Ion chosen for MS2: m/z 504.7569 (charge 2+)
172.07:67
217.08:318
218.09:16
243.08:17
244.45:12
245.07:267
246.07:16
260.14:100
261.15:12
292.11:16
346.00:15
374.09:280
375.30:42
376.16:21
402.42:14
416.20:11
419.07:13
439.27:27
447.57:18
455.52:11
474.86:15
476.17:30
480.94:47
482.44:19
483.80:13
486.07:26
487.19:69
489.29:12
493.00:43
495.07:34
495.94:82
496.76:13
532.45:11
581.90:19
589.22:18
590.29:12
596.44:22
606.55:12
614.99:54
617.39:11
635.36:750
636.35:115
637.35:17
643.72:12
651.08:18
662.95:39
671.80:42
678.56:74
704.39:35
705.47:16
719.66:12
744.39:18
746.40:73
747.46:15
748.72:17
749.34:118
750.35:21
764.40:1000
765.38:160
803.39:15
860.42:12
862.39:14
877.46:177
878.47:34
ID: MLEPYDLK
Confidence in the match: 0.99
Also possible: none
Mods: none
Monoisotopic mass: 1007.4998 Da
Bond coverage: 4 of 7
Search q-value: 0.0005
Peaks accounted for: 217.08 -> a2; 245.07 -> b2; 260.14 -> y2; 374.09 -> b3; 439.27 -> y7++; 495.94 -> p-H2O++; 635.36 -> y5; 636.35 -> y5 iso1; 746.40 -> y6-H2O; 747.46 -> y6-H2O iso1; 749.34 -> b6; 750.35 -> b6 iso1; 764.40 -> y6; 765.38 -> y6 iso1; 877.46 -> y7; 878.47 -> y7 iso1

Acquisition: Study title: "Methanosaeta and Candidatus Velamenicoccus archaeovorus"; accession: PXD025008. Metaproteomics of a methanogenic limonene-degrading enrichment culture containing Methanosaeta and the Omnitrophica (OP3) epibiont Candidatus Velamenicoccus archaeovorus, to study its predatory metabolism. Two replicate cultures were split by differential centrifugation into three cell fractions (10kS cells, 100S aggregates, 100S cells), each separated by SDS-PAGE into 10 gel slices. Recorded for this sample: run type: fraction series; organism: Methanosaeta and Candidatus Velamenicoccus archaeovorus (enrichment culture); material: cells; medium: methanogenic medium with limonene as carbon source; fraction: gel slice 10. Protein cleavage by trypsin. Mass spectrometer LTQ Orbitrap Velos, fragmentation CID. MS2 resolution: low (0.5 m/z tolerance).